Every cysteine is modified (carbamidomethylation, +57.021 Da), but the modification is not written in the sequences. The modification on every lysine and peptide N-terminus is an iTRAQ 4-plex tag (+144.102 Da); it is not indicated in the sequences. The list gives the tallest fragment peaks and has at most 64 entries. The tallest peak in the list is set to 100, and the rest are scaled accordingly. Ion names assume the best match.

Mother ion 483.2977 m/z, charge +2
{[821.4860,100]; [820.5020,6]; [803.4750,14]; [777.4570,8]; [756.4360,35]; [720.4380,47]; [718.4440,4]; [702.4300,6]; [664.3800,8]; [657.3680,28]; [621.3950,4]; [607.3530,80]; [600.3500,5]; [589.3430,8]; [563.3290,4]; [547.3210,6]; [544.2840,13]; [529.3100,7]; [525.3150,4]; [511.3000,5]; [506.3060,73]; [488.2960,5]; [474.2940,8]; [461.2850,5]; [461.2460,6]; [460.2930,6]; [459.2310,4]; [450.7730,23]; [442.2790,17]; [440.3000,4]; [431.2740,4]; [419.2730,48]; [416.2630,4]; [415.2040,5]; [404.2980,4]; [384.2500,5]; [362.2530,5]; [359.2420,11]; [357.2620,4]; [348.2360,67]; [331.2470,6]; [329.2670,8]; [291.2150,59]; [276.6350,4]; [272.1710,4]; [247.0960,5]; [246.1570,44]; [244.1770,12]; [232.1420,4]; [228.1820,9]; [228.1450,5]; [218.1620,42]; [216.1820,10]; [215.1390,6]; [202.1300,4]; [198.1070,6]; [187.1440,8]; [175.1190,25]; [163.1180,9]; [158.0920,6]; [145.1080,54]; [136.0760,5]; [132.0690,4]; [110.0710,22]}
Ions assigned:
145.11	intact tag
187.14	int LT-CO
215.14	int LT
218.16	a(1)
246.16	b(1)
291.22	y(1)
331.25	a(2)
348.24	y(2)
359.24	b(2)
419.27	y(3)
442.28	b(3)-H2O
460.29	b(3)
474.29	precursor-H2O++
488.30	y(4)-H2O
506.31	y(4)
529.31	b(4)-H2O
547.32	b(4)
589.34	y(5)-H2O
600.35	b(5)-H2O
607.35	y(5)
657.37	b(6)-H2O
702.43	y(6)-H2O
720.44	y(6)
Peptide call: TLTSAGK
Certainty: firm
PTMs: only the fixed ones | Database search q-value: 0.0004 | Source protein: Cilia- and flagella-associated protein 299 (Cfap299, Q810M1) | Taxon: Mus musculus | Observed mass: 964.581 Da

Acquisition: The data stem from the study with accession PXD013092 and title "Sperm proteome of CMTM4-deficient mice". The origin of the sample is Mus musculus. The sample: material: sperm; itraq mix: Cmtm4 knockout and wild type. Digestion protease: trypsin. Tandem mass spectra were obtained on Q Exactive.